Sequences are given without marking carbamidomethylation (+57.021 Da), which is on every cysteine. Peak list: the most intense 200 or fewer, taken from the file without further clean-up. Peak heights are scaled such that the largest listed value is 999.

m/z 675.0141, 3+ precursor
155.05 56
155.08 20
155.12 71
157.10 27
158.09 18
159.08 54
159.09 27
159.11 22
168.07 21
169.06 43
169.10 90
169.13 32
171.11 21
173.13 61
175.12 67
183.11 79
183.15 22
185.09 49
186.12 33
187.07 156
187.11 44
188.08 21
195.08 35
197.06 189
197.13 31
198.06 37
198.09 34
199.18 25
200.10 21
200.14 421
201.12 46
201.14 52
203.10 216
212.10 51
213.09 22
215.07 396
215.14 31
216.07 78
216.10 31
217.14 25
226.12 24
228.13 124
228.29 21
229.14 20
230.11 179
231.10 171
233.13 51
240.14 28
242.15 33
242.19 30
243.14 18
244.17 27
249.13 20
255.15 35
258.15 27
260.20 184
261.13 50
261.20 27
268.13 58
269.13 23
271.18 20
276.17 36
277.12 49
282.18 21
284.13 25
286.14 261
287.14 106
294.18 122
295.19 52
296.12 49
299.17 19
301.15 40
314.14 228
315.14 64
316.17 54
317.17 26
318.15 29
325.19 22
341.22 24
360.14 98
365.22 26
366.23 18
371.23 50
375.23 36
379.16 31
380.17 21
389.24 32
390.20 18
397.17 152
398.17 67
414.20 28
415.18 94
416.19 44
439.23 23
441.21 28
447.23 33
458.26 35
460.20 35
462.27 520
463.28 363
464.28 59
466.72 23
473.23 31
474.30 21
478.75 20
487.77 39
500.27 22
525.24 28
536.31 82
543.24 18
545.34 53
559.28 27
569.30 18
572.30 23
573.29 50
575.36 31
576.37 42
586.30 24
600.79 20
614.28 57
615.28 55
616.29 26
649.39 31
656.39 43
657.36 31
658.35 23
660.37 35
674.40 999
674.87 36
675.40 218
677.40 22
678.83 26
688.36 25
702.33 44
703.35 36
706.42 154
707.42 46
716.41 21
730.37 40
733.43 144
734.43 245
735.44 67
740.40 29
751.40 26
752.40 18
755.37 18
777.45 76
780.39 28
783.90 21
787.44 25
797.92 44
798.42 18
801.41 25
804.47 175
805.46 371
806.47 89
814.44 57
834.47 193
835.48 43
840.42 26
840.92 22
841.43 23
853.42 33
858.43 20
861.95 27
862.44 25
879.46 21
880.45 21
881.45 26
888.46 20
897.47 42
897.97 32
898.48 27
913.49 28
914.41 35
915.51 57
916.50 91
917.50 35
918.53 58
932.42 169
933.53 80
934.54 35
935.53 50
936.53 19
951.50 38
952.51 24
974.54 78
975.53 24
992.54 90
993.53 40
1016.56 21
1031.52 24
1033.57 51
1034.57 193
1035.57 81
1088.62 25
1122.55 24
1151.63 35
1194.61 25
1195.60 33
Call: TEELKESDVGTGAGLFEIK, probability 0.99
Mods: none
Chemical formula: C88H143N21O33
Calculated monoisotopic mass: 2022.0157 Da
Backbone bonds with an ion: 14 of 18
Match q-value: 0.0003
Protein's organism: Bombyx mori
Order not shown by the fragments: T1-E2, K5-E6, S7-D8, I18-K19
Peak labels: {"198.09": "internal-GTG-H2O", "203.10": "a2", "212.10": "internal-TGA-H2O", "213.09": "b2-H2O", "216.10": "internal-GTG", "230.11": "internal-TGA", "231.10": "b2", "240.14": "internal-VGT-H2O", "242.15": "internal-AGL", "242.19": "y2-H2O", "258.15": "internal-VGT", "260.20": "y2", "261.20": "y2 isotope", "299.17": "internal-GAGL", "360.14": "b3", "371.23": "y3-H2O", "389.24": "y3", "390.20": "internal-LFE", "447.23": "internal-GLFE", "458.26": "internal-LKES", "466.72": "b8(2+)", "473.23": "b4", "487.77": "y10-H2O(2+)", "500.27": "internal-EELK", "536.31": "y4", "649.39": "y5", "678.83": "b14-H2O(2+)", "703.35": "y14-NH3(2+)", "706.42": "y6", "707.42": "y6 isotope", "730.37": "b6", "777.45": "y7", "834.47": "y8", "835.48": "y8 isotope", "888.46": "y17-NH3(2+)", "914.41": "b8-H2O", "932.42": "b8", "935.53": "y9", "936.53": "y9 isotope", "974.54": "y10-H2O", "992.54": "y10"}

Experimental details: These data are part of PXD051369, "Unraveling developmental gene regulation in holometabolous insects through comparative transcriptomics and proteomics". The origin of the sample is Bombyx mori. Sample details: material: whole animal; time: pupa, day 3 post-pupation; stage: pupa. The protease here was trypsin. MS2 spectra: HCD, acquired on Orbitrap Exploris 480.